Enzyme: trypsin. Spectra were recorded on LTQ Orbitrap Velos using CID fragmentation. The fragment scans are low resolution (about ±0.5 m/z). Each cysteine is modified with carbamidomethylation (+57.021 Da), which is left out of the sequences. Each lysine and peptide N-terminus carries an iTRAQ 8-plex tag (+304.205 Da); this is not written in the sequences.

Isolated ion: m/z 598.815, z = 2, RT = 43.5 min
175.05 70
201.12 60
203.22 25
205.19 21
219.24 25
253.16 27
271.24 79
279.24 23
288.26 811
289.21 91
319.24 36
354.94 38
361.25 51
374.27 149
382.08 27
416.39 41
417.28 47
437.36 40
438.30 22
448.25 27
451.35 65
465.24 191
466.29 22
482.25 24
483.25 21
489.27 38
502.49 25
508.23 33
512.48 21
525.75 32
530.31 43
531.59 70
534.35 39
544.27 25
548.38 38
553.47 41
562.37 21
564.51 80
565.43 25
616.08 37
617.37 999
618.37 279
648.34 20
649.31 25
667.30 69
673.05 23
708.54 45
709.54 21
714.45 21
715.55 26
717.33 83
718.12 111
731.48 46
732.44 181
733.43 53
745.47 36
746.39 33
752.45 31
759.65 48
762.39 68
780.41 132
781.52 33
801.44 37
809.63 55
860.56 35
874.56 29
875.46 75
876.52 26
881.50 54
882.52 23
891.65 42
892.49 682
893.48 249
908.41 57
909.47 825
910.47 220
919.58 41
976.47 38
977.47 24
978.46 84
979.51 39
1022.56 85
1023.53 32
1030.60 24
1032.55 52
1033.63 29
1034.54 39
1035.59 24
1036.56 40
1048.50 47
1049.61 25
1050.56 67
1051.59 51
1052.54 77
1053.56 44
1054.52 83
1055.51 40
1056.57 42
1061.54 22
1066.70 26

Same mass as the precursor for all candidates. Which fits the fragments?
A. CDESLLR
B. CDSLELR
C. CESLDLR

Option B, CDSLELR.

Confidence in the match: 99%
Annotation: 175.05 y1; 288.26 y2; 417.28 y3; 530.31 y4; 617.37 y5; 732.44 y6; 465.24 b1; 667.30 b3; 780.41 b4; 909.47 b5; 1022.56 b6; 271.24 y2-NH3; 562.37 b2-H2O; 649.31 b3-H2O; 762.39 b4-H2O; 437.36 a1; 466.29 b1 iso1; 618.37 y5 iso1; 733.43 y6 iso1; 781.52 b4 iso1; 910.47 b5 iso1; 1023.53 b6 iso1